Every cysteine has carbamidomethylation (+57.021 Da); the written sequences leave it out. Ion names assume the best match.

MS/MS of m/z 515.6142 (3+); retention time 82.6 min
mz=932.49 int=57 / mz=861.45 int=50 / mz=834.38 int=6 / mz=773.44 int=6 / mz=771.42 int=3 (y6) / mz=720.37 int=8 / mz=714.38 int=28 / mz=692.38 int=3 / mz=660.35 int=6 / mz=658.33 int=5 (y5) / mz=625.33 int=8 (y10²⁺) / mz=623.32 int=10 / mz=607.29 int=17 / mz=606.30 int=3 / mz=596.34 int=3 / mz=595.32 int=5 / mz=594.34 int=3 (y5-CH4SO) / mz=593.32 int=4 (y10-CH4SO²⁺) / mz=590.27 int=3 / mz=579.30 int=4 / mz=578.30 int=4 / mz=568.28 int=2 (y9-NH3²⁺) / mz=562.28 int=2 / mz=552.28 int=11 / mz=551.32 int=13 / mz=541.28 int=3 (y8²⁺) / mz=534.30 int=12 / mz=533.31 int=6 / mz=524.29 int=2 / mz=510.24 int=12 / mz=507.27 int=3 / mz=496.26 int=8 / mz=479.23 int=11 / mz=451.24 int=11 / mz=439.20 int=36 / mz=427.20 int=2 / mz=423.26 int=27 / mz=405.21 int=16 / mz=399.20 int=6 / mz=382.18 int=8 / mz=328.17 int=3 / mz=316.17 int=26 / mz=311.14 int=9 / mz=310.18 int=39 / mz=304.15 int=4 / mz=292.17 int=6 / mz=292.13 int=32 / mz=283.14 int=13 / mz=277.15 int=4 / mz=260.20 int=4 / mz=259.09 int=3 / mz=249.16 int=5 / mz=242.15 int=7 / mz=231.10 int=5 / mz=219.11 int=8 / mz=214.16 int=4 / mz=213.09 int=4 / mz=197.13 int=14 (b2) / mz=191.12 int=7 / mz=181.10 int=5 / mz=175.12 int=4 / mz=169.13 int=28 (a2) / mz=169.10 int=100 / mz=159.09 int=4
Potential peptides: {"VPVPAFYIHVM(+15.99)QK": "90%"}
PTMs: oxidation on M11; Error: -0.9 ppm; Bond coverage: 5 of 12; Order taken from the database: V1-P2, P4-A5, F6-Y7, H9-K13

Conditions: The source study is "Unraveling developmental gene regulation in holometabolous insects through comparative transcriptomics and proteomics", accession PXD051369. Source organism: Bombyx mori. Sample details: material: whole animal; time: pupa, day 3 post-pupation; stage: pupa. Digestion: trypsin. Acquired on Orbitrap Exploris 480 with HCD.